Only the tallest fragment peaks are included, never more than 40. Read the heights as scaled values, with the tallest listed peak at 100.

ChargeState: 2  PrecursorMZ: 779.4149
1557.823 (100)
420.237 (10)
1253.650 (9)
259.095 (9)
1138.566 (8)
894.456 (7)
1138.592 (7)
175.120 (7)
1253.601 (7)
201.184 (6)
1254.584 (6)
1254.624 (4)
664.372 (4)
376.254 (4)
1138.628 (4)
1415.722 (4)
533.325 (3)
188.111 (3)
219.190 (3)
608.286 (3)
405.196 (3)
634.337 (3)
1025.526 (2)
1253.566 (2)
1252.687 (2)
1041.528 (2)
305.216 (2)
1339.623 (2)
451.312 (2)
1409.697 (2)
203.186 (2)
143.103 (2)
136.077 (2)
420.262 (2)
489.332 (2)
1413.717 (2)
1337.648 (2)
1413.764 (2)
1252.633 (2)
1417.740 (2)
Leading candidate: (+304.21)-DLMTEFQTLR
ID confidence: 99%
Not ruled out: none found
Chemical formula: C61[13C]7H112N17[15N]O21S | Monoisotopic mass: 1556.8175 Da | Mass error: -1.5 ppm | Backbone bonds with an ion: 6 of 9 | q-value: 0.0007
Annotation: 175.120 -> y1; 305.216 -> whole tag; 420.237 -> b1; 533.325 -> b2; 664.372 -> b3; 894.456 -> b5; 1025.526 -> y8; 1041.528 -> b6; 1138.592 -> y9; 1252.633 -> b8-H2O; 1253.601 -> b8-NH3; 1557.823 -> p

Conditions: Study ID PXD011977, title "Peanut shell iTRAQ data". The sample derives from Arachis hypogaea. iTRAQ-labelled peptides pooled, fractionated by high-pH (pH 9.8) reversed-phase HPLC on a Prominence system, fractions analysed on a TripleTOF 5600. Sample conditions: run type: fraction series; material: shell; extract: high-pH reversed-phase peptide fraction; itraq channels: mixed treatment conditions. The protease here was trypsin. Spectrometer: TripleTOF 5600.